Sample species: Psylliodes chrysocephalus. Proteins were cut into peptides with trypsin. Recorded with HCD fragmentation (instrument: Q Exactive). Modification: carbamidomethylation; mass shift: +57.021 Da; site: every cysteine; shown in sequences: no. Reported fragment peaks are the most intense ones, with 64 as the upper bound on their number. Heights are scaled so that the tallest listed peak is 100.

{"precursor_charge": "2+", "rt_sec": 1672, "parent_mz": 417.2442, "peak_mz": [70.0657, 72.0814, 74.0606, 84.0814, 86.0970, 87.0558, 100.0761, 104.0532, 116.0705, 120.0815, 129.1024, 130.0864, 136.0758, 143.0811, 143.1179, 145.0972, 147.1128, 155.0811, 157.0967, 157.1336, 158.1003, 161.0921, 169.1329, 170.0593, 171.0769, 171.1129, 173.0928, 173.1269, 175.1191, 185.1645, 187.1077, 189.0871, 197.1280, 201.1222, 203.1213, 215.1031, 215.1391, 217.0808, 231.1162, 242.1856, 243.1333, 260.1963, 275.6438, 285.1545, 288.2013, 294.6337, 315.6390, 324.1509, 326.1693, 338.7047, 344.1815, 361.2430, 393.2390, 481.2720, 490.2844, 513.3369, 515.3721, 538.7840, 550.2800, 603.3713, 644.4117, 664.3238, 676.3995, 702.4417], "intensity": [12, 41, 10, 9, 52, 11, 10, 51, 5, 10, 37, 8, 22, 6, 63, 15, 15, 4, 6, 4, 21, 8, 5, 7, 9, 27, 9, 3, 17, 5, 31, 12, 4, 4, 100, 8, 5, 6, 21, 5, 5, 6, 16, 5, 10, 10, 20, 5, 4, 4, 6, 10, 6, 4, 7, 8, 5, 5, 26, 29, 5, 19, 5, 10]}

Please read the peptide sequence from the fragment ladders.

The neutral mass is 832.474 Da for the 2+ precursor at m/z 417.2442.

y series read C-terminus first; origin at water plus a proton (19.018):
y1 147.1128: +128.0950 = K
y2 260.1963: +113.0835 = L/I
y3 361.2430: +101.0467 = T
y4 490.2844: +129.0414 = E
y5 603.3713: +113.0869 = L/I
y6 702.4417: +99.0704 = V
Delta (MH+ - last y): 131.04 = M

So the match is MVIETLK, and its mass works out to 832.473 Da. Telling L from I takes more than these masses.

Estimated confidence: firm, 99%
Identified fragments:
- y1, 147.1128
- y2, 260.1963
- y3, 361.2430
- y4, 490.2844
- y5, 603.3713
- y6, 702.4417
- b2, 231.1162
- y1-H2O, 129.1024
- y1-NH3, 130.0864
- y2-H2O, 242.1856
- a2, 203.1213
- internal IET-H2O, 326.1693
- internal IET, 344.1815
- immonium V, 72.0814
- immonium T, 74.0606
- immonium K-NH3, 84.0814
- immonium L/I, 86.0970
- immonium M, 104.0532